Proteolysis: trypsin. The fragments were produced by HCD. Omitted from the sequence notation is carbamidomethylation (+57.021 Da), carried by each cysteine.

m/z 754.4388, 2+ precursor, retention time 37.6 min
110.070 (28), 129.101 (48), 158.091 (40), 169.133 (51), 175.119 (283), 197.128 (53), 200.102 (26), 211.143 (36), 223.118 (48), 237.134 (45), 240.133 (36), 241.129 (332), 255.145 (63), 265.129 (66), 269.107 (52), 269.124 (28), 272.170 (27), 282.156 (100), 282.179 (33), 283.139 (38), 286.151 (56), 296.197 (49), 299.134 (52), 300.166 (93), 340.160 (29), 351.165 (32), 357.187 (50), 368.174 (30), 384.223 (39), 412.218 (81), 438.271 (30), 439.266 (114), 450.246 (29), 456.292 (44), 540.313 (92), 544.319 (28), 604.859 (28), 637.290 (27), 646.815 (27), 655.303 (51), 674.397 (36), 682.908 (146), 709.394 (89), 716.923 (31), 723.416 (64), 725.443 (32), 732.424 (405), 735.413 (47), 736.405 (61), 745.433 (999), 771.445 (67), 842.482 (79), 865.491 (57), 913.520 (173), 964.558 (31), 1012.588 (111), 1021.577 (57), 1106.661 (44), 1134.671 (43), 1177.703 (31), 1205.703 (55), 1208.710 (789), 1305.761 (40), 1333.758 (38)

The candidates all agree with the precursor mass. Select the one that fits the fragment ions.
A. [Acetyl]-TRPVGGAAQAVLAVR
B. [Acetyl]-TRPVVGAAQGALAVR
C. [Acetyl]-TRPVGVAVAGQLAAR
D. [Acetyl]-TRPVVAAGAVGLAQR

The answer is D. b and y ions matched: 7 for A, 9 for B, 8 for C and 16 for D.

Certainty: near certain
What each peak is: 745.433: p-18^2, 1208.710: y_13, 175.119: y_1, 913.520: y_10, 682.908: y_14^2, 1012.588: y_11, 282.156: b_2-18, 300.166: b_2, 842.482: y_9, 771.445: y_8, 1021.577: b_11, 865.491: b_9, 286.151: y_2-17, 1205.703: b_13, 197.128: PV internal, 169.133: PV-28 internal, 357.187: y_3-17, 296.197: PVV internal, 1106.661: a_12, 1134.671: b_12, 1305.761: a_14, 158.091: y_1-17, 1333.758: b_14, 283.139: b_2-17, 674.397: y_14-17^2, 1177.703: a_13, 964.558: b_10, 438.271: PVVAA internal, 544.319: y_5, 604.859: y_13^2, 272.170: a_2, 200.102: AQ internal